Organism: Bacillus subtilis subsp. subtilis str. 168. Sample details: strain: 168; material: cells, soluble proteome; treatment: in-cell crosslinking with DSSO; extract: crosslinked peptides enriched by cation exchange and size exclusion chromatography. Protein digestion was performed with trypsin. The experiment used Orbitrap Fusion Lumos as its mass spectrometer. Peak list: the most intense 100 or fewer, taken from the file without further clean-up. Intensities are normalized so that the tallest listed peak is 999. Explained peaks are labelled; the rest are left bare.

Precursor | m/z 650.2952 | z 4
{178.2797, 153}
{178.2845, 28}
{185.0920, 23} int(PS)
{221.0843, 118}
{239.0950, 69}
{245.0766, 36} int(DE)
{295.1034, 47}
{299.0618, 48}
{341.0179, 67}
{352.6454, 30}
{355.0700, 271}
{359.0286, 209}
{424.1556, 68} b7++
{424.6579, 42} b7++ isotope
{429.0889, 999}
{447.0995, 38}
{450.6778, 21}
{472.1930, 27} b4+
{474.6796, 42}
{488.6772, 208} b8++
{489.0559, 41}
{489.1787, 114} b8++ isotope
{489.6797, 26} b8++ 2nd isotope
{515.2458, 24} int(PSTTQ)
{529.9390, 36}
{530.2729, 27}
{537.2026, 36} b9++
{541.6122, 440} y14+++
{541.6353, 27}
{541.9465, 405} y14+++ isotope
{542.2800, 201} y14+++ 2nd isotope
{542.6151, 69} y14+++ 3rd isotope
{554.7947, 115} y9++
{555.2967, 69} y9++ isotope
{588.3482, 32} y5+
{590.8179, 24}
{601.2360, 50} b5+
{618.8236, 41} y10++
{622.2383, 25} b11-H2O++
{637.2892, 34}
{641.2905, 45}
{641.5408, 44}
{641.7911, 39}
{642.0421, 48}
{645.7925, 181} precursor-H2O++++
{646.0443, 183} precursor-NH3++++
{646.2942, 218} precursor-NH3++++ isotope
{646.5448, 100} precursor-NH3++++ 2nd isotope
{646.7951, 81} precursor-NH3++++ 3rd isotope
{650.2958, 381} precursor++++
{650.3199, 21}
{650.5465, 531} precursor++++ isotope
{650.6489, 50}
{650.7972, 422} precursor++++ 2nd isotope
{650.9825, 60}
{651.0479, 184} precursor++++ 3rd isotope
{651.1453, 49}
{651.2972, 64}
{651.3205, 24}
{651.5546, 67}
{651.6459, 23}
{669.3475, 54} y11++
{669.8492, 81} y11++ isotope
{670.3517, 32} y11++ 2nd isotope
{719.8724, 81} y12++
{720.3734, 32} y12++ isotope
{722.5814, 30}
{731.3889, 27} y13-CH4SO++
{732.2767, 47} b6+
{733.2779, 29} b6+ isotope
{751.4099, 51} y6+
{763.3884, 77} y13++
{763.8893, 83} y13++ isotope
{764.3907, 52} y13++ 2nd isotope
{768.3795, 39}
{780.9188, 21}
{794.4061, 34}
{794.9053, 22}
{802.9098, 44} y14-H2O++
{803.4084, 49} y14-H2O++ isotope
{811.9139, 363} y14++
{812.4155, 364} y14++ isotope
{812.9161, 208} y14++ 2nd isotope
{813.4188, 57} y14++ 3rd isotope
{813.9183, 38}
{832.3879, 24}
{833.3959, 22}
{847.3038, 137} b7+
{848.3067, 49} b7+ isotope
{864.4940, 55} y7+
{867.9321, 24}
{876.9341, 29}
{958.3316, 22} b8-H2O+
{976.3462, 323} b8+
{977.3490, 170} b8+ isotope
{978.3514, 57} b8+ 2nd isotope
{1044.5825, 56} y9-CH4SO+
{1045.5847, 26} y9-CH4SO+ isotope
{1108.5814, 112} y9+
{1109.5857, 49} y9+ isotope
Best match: YGHNEMDEPSTTQPM[Oxidation]LYDAVRK (prob. 0.99)
Elemental formula: C110H168N30O39S2
Mass error: -0.4 ppm
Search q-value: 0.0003
From protein: 2-oxoglutarate dehydrogenase E1 component (odhA, P23129)
Species: Bacillus subtilis